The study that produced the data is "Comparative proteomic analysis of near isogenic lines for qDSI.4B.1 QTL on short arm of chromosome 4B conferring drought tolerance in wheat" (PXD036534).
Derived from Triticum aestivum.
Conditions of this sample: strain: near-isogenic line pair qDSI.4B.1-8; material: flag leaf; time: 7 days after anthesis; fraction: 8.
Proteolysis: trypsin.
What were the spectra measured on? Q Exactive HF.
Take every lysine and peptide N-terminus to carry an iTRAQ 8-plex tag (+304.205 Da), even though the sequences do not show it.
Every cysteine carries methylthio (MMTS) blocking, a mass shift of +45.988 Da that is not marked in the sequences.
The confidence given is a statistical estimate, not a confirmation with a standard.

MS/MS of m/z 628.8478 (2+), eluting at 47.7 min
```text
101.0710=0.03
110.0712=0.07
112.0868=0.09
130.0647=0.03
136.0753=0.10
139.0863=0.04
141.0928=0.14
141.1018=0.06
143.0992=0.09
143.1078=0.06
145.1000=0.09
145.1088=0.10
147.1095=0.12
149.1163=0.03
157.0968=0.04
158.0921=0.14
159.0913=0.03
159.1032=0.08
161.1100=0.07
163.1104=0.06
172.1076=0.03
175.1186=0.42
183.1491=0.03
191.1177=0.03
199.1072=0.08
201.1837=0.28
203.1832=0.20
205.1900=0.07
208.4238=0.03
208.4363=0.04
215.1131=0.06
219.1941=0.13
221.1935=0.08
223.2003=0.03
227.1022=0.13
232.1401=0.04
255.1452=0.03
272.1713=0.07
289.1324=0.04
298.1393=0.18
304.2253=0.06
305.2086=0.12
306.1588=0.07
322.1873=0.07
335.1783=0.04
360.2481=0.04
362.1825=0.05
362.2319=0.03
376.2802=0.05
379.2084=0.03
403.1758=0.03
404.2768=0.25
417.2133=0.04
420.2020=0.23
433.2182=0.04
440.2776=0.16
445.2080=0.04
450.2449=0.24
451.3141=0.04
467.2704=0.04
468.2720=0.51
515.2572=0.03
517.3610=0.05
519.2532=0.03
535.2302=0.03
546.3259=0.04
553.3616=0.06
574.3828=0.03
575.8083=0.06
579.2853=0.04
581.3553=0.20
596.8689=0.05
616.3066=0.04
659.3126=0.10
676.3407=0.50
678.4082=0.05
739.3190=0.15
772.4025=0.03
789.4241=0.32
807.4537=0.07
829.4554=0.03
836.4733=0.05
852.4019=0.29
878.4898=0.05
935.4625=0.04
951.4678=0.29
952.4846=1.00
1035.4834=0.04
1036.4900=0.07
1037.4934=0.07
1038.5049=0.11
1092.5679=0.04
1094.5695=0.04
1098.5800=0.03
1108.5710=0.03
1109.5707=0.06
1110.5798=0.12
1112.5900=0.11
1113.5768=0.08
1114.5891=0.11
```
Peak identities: 175.1186 -> y1+ +R, 232.1401 -> y2+ +G, 379.2084 -> y3+ +F, 450.2449 -> y4+ +A, 579.2853 -> y5+ +E, 676.3407 -> y6+ +P, 789.4241 -> y7+ +L, 468.2720 -> b1+ +Y, 581.3553 -> b2+ +L, 678.4082 -> b3+ +P, 807.4537 -> b4+ +E, 878.4898 -> b5+ +A, 158.0921 -> y1-NH3+, 215.1131 -> y2-NH3+, 362.1825 -> y3-NH3+, 433.2182 -> y4-NH3+, 659.3126 -> y6-NH3+, 772.4025 -> y7-NH3+, 440.2776 -> a1+, 553.3616 -> a2+, 298.1393 -> int(PEA), 445.2080 -> int(PEAF), 112.0868 -> R-NH3 immonium, 136.0753 -> Y immonium
Candidate: YLPEAFGR
Estimated confidence: near certain
Lower-ranked matches: none in contention
Mods: only the fixed ones
Formula: C52[13C]7H89N14[15N]O15
Theoretical neutral mass: 1255.6868 Da
Precursor error: -4.6 ppm
Bond coverage: 7 of 7
Observed mass: 1255.681 Da
Order taken from the database: none
Likely co-fragmented peptide: VIGFDNMR, charge 2, m/z 628.34; its peaks: 306.1588 -> y2+, 420.2020 -> y3+, 517.3610 -> b2+, 535.2302 -> y4+, 574.3828 -> b3+, 739.3190 -> y6+, 852.4019 -> y7+